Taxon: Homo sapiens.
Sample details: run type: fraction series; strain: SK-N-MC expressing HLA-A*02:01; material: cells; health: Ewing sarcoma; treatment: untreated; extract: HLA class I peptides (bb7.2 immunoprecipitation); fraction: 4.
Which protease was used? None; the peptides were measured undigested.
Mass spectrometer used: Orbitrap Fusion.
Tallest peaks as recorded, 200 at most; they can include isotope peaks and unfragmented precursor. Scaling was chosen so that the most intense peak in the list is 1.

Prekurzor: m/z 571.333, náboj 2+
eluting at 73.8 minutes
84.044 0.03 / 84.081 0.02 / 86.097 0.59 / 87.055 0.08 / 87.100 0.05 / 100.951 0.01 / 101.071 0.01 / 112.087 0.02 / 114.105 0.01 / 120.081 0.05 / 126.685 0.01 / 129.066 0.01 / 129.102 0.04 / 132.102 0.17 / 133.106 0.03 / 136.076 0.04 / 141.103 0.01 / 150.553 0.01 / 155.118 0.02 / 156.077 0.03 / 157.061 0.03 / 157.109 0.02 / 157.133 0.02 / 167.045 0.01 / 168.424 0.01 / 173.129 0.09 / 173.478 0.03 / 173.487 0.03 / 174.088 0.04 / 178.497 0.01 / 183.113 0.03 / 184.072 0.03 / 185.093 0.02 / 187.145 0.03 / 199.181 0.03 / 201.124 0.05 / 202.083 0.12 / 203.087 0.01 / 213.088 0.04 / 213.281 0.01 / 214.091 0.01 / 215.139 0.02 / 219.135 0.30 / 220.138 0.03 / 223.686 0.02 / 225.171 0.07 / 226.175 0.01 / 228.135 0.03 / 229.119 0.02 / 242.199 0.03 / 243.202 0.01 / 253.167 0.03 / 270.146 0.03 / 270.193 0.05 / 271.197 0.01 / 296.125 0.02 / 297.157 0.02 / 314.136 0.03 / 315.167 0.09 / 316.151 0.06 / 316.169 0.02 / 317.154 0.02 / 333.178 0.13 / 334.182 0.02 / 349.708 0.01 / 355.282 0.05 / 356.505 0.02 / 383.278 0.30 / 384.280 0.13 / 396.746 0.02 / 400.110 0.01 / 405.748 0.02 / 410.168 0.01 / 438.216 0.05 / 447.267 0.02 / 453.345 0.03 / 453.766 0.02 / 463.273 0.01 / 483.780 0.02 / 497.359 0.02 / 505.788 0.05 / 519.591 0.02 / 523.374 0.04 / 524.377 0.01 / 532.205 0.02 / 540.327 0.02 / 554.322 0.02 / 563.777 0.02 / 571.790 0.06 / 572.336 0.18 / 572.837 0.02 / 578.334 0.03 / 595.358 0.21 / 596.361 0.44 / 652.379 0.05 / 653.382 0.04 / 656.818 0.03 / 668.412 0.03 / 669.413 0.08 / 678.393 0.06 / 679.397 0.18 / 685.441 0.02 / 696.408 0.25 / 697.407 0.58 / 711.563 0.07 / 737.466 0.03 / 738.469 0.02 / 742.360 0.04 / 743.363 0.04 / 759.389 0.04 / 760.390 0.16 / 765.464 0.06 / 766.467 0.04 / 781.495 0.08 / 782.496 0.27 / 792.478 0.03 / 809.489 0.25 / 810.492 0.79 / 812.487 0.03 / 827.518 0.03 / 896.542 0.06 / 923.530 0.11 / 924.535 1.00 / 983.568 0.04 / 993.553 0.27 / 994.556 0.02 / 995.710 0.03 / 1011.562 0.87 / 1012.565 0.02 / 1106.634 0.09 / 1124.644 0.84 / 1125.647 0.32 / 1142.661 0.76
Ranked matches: {"RLLPDTINSI": 0.99}
PTMs: none
Theoretical neutral mass: 1140.6503 Da
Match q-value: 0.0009
Organism: Homo sapiens
Stretches of unproven order: R1-L2, P4-D5
What each peak is:
| m/z | ion |
|---|---|
| 86.097 | imm(L/I) |
| 87.055 | imm(N) |
| 87.100 | imm(L/I) isotope |
| 112.087 | imm(R-NH3) |
| 132.102 | y1 |
| 133.106 | y1 isotope |
| 201.124 | y2-H2O |
| 219.135 | y2 |
| 220.138 | y2 isotope |
| 242.199 | a2 |
| 253.167 | b2-NH3 |
| 270.193 | b2 |
| 271.197 | b2 isotope |
| 296.125 | int PDT-H2O |
| 314.136 | int PDT |
| 315.167 | y3-H2O |
| 316.151 | y3-NH3 |
| 316.169 | y3-H2O isotope |
| 317.154 | y3-NH3 isotope |
| 333.178 | y3 |
| 334.182 | y3 isotope |
| 355.282 | a3 |
| 383.278 | b3 |
| 384.280 | b3 isotope |
| 505.788 | b9++ |
| 578.334 | b5-NH3 |
| 595.358 | b5 |
| 668.412 | a6 |
| 678.393 | b6-H2O |
| 696.408 | b6 |
| 742.360 | y7-NH3 |
| 743.363 | y7-NH3 isotope |
| 759.389 | y7 |
| 781.495 | a7 |
| 809.489 | b7 |
| 923.530 | b8 |